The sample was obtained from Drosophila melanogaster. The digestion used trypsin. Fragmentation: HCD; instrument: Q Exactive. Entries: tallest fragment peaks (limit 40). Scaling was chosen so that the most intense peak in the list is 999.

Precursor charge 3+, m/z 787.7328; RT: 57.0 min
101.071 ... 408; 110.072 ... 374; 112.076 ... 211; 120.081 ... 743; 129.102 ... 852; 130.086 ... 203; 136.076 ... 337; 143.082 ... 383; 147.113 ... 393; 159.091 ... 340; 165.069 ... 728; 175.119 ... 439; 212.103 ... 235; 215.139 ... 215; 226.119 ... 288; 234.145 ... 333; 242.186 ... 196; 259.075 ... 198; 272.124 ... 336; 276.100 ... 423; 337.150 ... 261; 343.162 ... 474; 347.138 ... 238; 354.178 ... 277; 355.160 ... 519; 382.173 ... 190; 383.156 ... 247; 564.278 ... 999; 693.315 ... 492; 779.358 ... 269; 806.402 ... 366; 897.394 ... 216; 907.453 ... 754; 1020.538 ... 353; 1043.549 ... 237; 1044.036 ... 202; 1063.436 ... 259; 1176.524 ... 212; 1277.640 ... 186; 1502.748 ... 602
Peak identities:
m/z 175.119: y1
m/z 564.278: y4
m/z 693.315: y5
m/z 806.402: y6
m/z 907.453: y7
m/z 1020.538: y8
m/z 1277.640: y10
m/z 1502.748: y12
m/z 1043.549: y17(2+)
m/z 276.100: b2
m/z 347.138: b3
m/z 212.103: b2-CH4SO
m/z 259.075: b2-NH3
m/z 337.150: int. PQE-H2O
m/z 343.162: int. ADK(fo)
m/z 355.160: int. PQE
m/z 101.071: immonium Q
m/z 136.076: immonium Y
Best match: M(ox)QADK(fo)LKPQEQLTLEPYER - low, 50% or M(ox)QADKLK(fo)PQEQLTLEPYER - low, 40%
The site of the modification is ambiguous.
Species: Drosophila melanogaster
Observed mass: 2360.177 Da